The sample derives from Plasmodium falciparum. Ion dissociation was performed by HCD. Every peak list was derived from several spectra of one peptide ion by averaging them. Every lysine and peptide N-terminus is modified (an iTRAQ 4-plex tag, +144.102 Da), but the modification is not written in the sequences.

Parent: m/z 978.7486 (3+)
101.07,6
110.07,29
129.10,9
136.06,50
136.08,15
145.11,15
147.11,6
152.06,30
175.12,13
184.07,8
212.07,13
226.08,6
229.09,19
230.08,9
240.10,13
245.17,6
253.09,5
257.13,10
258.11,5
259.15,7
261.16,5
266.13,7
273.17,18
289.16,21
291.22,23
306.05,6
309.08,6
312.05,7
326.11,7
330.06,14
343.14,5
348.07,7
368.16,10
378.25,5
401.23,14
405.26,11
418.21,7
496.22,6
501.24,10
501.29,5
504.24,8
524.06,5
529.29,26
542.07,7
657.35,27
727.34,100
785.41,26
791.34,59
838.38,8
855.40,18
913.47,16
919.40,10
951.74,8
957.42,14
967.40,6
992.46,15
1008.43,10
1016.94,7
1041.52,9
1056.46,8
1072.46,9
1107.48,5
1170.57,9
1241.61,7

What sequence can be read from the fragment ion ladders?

The precursor appears at m/z 978.7486 with charge 3+; its neutral mass is 2933.224 Da.

From the C-terminus, the y series, with water plus one proton (19.018) as its origin:
y1 175.12: +156.10 = R
y? 289.16: +114.04 = maybe N, or G + G
y? 418.21: +129.05 = E
y? 791.34: +373.13 = unidentified residues
y? 919.40: +128.06 = Q
y? 1056.46: +137.06 = H
Difference between MH+ and the last y ion: 1877.77 = unidentified residues

b fragments, read from the N-terminus, starting with one proton (1.007):
b1 273.17: +272.16 = Q with the terminal +144.10
b2 401.23: +128.06 = Q
b3 529.29: +128.06 = Q
b4 657.35: +128.06 = Q
b5 785.41: +128.06 = Q
b6 913.47: +128.06 = Q
b7 1041.52: +128.05 = Q
b8 1170.57: +129.05 = E
b9 1241.61: +71.04 = A

Across the two ladders, b 1241.61 to the complement of y 1056.46: 637.17 = unidentified residues

Putting the steps together: QQQQQQQEA[637.17 Da]HQ[373.13 Da]E[114.04 Da]R. This is not a full sequence.

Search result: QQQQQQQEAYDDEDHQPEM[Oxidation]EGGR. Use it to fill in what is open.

- YDDED: calculated 637.187, observed 637.17
- PEM[Oxidation]: calculated 373.131, observed 373.13
- GG: calculated 114.043, observed 114.04
The whole peptide comes to 2933.224 Da, against 2933.224 measured.

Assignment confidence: confident, 99%
Fragment annotation: 175.12 -> y1; 289.16 -> y3; 418.21 -> y4; 791.34 -> y7; 919.40 -> y8; 1056.46 -> y9; 273.17 -> b1; 401.23 -> b2; 529.29 -> b3; 657.35 -> b4; 785.41 -> b5; 913.47 -> b6; 1041.52 -> b7; 1170.57 -> b8; 1241.61 -> b9; 1008.43 -> b15++; 1072.46 -> b16++; 501.24 -> y5-CH4SO; 727.34 -> y7-CH4SO; 855.40 -> y8-CH4SO; 992.46 -> y9-CH4SO; 1107.48 -> y10-CH4SO; 245.17 -> a1; 501.29 -> a3; 957.42 -> parent-CH4SO+++; 101.07 -> immonium Q; 110.07 -> immonium H; 136.08 -> immonium Y; 145.11 -> intact tag